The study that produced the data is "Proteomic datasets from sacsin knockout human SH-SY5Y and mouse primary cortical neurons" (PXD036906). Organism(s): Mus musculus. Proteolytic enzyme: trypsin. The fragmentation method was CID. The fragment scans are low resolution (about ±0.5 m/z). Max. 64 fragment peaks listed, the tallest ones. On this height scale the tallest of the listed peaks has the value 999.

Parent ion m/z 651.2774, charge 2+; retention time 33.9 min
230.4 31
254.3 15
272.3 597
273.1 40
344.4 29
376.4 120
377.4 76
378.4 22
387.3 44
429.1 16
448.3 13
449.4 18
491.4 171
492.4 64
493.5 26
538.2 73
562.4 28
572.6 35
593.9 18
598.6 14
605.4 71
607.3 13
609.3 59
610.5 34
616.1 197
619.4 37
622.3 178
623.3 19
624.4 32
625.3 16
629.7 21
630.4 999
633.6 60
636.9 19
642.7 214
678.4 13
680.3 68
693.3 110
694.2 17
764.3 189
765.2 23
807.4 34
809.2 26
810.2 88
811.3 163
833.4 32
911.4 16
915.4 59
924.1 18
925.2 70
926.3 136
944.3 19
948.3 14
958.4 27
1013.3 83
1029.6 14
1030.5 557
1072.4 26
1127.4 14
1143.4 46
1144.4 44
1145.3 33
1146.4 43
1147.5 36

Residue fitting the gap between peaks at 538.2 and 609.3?
The interval measures 71.1 and matches alanine (A), residue mass 71.0.

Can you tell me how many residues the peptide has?
It contains 9 residues.

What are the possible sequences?
[TMT6plex]-NM[Oxidation]MAAC[Trioxidation]DPR
Posterior probability: 85%
Not ruled out: none close

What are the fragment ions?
{"y2": 272.3, "y3": 387.3, "y4": 538.2, "y5": 609.3, "y6": 680.3, "y7": 811.3, "y8": 958.4, "b1": 344.4, "b2": 491.4, "b3": 622.3, "b4": 693.3, "b5": 764.3, "b6": 915.4, "b7": 1030.5, "b3-NH3": 605.4, "b7-NH3": 1013.3, "b2 iso1": 492.4, "b3 iso1": 623.3, "b4 iso1": 694.2, "b5 iso1": 765.2}

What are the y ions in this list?
y2, y3, y4, y5, y6, y7 and y8.